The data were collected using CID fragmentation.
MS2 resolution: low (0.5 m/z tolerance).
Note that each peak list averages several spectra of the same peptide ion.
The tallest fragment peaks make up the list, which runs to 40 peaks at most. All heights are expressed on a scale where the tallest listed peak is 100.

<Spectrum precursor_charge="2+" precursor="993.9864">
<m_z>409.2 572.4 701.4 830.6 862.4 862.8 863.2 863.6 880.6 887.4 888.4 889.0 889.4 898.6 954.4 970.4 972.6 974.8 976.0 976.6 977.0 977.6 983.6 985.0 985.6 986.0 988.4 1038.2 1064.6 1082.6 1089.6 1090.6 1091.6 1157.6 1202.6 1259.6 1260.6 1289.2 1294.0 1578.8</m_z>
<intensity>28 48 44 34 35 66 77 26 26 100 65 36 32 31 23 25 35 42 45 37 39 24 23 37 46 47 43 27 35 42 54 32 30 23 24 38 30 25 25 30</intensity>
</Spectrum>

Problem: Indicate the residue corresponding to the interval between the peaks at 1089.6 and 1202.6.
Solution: The step is 113.0; leucine or isoleucine (L/I) has residue mass 113.1 and matches it.

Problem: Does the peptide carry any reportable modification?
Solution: Negative.

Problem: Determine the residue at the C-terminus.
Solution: Arginine (R).

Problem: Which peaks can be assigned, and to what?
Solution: 409.2 [y3]; 572.4 [y4]; 701.4 [y5]; 830.6 [y6]; 887.4 [y7]; 988.4 [y8]; 1089.6 [y9]; 1202.6 [y10]; 1259.6 [y11]; 898.6 [b9]; 1157.6 [b12]; 1578.8 [b15]; 970.4 [y8-H2O]; 880.6 [b9-H2O]; 985.0 [precursor-H2O++]; 888.4 [y7 isotope]; 1090.6 [y9 isotope]; 1260.6 [y11 isotope]

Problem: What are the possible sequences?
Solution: ALEATIEGLTTGEEYSFR, 99%

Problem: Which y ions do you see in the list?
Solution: y3, y4, y5, y6, y7, y8, y9, y10 and y11.

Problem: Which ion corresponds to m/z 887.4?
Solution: Ion y7 is the peak at m/z 887.4: the last 7 residues (GEEYSFR), charge 1+.